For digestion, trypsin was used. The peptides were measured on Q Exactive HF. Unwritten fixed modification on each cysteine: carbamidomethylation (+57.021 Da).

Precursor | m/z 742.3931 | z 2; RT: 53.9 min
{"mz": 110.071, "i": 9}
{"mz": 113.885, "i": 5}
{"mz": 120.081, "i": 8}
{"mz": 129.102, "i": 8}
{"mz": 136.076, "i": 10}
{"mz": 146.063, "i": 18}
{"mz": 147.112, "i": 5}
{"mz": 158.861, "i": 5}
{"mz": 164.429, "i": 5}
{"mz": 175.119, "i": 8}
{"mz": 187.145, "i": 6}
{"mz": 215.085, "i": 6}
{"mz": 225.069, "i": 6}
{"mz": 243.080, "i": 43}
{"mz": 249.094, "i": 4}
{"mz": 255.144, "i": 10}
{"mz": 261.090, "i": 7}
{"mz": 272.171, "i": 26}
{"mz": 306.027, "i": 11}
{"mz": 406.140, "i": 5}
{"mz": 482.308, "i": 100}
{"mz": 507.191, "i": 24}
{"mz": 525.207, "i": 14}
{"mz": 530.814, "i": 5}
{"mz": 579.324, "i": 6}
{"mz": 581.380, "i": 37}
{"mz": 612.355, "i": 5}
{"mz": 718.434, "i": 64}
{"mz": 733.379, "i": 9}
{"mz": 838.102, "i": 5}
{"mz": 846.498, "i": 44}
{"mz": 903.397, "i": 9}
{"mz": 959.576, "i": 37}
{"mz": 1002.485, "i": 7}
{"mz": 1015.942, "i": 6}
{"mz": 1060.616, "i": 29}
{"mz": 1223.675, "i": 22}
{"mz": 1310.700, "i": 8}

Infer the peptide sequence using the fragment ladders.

The neutral mass is 1482.772 Da for the 2+ precursor at m/z 742.3931.

The y ions, taken from the C-terminus, build up from water plus a proton (19.018):
y1 175.119: +156.101 = R
y2 272.171: +97.052 = P
y4 482.308: +210.137 = a gap that fits L/I + P (order open)
y5 581.380: +99.072 = V
y6 718.434: +137.054 = H
y7 846.498: +128.064 = Q
y8 959.576: +113.078 = L/I
y9 1060.616: +101.040 = T
y10 1223.675: +163.059 = Y
y11 1310.700: +87.025 = S
Gap between the last y ion and the whole peptide (MH+): 173.08 = M with the terminal +42.01

The b series goes from the N-terminus, and its starting value is a proton (1.007):
b2 261.090: +260.083 = a gap that fits E + M (order open)
b4 525.207: +264.117 = a gap that fits T + Y (order open)
b? 903.397: +378.190 = an open gap
b? 1002.485: +99.088 = V

Together the steps give [Acetyl]-MSYTLQHV[210.137 Da]PR, with each open stretch written as its mass. Read L as L or I.

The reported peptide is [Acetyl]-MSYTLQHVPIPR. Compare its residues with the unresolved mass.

PI accounts for the 210.137 gap (calc. 210.137).
The whole peptide comes to 1482.765 Da, against 1482.772 measured.

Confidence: high
Annotation:
110.071  Imm-H
136.076  Imm-Y
146.063  a1
175.119  y1
243.080  b2-H2O
255.144  y2-NH3
261.090  b2
272.171  y2
406.140  b3-H2O
482.308  y4
507.191  b4-H2O
525.207  b4
530.814  y9²⁺
581.380  y5
612.355  y10²⁺
718.434  y6
733.379  precursor-H2O²⁺
846.498  y7
903.397  b7
959.576  y8
1002.485  b8
1060.616  y9
1223.675  y10
1310.700  y11